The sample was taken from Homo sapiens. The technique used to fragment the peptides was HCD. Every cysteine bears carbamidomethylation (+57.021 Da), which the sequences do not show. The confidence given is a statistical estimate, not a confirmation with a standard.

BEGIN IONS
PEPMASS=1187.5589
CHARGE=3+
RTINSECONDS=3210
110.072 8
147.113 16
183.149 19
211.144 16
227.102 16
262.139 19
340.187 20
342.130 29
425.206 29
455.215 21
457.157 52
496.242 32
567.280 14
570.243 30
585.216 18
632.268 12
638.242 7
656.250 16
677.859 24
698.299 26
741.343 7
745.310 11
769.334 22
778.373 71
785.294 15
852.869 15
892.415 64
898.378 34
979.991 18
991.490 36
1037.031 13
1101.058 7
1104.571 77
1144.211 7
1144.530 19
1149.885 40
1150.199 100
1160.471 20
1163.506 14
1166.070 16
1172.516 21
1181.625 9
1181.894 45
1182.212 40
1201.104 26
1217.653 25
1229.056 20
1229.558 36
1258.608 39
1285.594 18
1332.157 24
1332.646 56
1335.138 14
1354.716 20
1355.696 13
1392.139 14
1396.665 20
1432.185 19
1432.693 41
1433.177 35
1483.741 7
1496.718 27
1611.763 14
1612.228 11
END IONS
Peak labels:
147.113	y1
262.139	y2
425.206	y3
496.242	y4
567.280	y5
778.373	y7
892.415	y8
991.490	y9
1104.571	y10
1217.653	y11
1354.716	y12
677.859	y12²⁺
1483.741	y13
979.991	y18²⁺
1101.058	y20²⁺
1201.104	y22²⁺
1258.608	y23²⁺
1332.157	y24²⁺
1396.665	y25²⁺
1432.185	y26²⁺
211.144	b2
340.187	b3
455.215	b4
570.243	b5
698.299	b6
769.334	b7
898.378	b8
1160.471	b10
1172.516	b21²⁺
1229.056	b22²⁺
1285.594	b23²⁺
1335.138	b24²⁺
1392.139	b25²⁺
1163.506	b21-H2O²⁺
183.149	a2
741.343	a7
1181.894	prec-NH3³⁺
227.102	int. PE
342.130	int. PED
457.157	int. PEDD
585.216	int. PEDDQ
632.268	int. PNAAYD
656.250	int. PEDDQA
110.072	imm(H)
1229.558	b22²⁺ isotope
1432.693	y26²⁺ isotope
Candidate: LPEDDQAEFDAEELTSTSVEHIIVNPNAAYDK
Posterior probability: 98%
Other candidates: none found
Mods: none | Chemical formula: C154H234N38O59 | Mass error: +2.0 ppm | Share of listed intensity explained: 72% | Cleavages seen: 23 of 31 | Protein match: Dynactin subunit 2 (DCTN2, Q13561) | Position in protein: 25-56 | Observed mass: 3559.655 Da | Order taken from the database: L1-P2, A11-E12, E13-L14, T15-V19, P26-N27